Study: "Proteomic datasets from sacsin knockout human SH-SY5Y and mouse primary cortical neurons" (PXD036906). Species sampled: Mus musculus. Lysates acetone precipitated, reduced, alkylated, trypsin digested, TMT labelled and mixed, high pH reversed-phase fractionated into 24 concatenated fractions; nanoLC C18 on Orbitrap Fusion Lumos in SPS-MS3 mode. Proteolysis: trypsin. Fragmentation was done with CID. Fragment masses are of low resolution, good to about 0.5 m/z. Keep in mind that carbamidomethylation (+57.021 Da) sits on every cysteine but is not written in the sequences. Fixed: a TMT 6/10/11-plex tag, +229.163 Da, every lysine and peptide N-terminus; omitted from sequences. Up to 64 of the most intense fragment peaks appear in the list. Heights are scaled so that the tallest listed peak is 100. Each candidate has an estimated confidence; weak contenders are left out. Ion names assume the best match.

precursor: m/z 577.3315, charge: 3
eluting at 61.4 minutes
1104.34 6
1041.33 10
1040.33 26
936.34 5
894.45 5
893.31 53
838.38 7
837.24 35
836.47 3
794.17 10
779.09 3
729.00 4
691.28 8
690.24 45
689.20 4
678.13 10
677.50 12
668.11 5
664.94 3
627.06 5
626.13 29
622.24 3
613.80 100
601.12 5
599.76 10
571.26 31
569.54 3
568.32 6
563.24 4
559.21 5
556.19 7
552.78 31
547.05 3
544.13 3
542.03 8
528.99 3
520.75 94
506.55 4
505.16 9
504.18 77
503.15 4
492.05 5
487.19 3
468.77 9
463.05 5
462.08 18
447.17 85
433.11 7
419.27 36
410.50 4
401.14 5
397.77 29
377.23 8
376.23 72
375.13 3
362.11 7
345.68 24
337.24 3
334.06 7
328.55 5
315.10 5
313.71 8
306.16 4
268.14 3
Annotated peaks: 345.68 y3^2; 362.11 b5^2; 376.23 y1; 377.23 y1 13C; 397.77 b6^2; 401.14 b2; 419.27 y4^2; 447.17 b7^2; 468.77 y5^2; 504.18 y2; 505.16 y2 13C; 520.75 b8^2; 552.78 y7^2; 571.26 precursor-H2O^3; 613.80 b9^2; 626.13 b4; 627.06 b4 13C; 677.50 b10^2; 690.24 y3; 691.28 y3 13C; 794.17 b6; 837.24 y4; 838.38 y4 13C; 893.31 b7; 894.45 b7 13C; 936.34 y5; 1040.33 b8; 1041.33 b8 13C
Plausible peptides:
- GNPQPAVFWQK, 0.99
Theoretical neutral mass: 1728.9717 Da | Share of listed intensity explained: 82% | Cleavages seen: 8 of 10 | Protein's organism: Mus musculus | Residues the ladder does not order: G1-N2, P3-Q4